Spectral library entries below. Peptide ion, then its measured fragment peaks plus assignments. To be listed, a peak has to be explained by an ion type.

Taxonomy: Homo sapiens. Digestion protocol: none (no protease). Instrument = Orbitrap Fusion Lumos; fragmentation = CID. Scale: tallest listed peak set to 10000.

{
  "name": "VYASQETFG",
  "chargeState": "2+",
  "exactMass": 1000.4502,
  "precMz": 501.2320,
  "masses": [223.11,263.14,324.15,334.18,453.20,549.27,668.29,678.31,721.31,761.35,779.36],
  "heights": [4276,1829,2754,2194,10000,9535,2205,4597,2736,4103,8651],
  "ion": ["y2","b2","y3","b3","y4","b5","y6","b6","y7-H2O","b7-H2O","b7"]
}
ID confidence: 99%

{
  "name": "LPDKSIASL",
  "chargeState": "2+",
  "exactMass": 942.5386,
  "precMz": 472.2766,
  "masses": [183.15,201.12,211.14,219.13,272.16,290.17,326.17,341.18,397.72,406.73,415.73,454.27,541.30,612.33,618.38,636.37,654.38,715.40,725.42,733.41,794.44,812.45,830.46],
  "heights": [300,333,338,1285,156,262,160,389,797,1686,10000,512,181,324,318,236,800,266,2744,2133,242,1740,2275],
  "ion": ["a2","y2-H2O","b2","y2","y3-H2O","y3","b3","int(PDK)","b8-H2O^2","b8^2","y8^2","b4","b5","int(PDKSIA)","y6","b6-H2O","b6","y7-H2O","b7","y7","b8-H2O","b8","y8"]
}
ID confidence: 99%

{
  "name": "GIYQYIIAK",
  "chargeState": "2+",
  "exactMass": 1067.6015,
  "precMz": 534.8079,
  "masses": [218.15,292.13,331.23,334.17,444.32,449.75,462.23,607.38,625.30,735.44,738.38,851.47,898.50,922.50],
  "heights": [898,1099,2192,529,1065,10000,969,2529,864,2219,1819,1860,6582,1056],
  "ion": ["y2","int(YQ)","y3","b3","y4","y7^2","b4","y5","b5","y6","b6","b7","y7","b8"]
}
ID confidence: 99%